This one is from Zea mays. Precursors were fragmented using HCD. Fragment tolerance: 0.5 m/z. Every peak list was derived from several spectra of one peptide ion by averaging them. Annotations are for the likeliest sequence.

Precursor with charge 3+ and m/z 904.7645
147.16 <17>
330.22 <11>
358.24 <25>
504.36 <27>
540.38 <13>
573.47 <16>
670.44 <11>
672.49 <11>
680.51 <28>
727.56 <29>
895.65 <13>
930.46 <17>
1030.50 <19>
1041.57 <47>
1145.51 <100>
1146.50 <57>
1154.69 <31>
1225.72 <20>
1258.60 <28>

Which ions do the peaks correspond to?
1145.51 → b9
1146.50 → b9+i
1041.57 → y10
1154.69 → y11
727.56 → y7
1258.60 → b10
680.51 → b11²⁺
504.36 → b4
358.24 → y3
1225.72 → y12
1030.50 → b8
147.16 → y1
573.47 → b9²⁺
540.38 → y5-NH3
670.44 → y6

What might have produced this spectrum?
- RTMDMMYTDITQALEANGIQANPK | high

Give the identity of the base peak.
Assignment for m/z 1145.51: b9, i.e. the first 9 residues (RTMDMMYTD), charge 1+.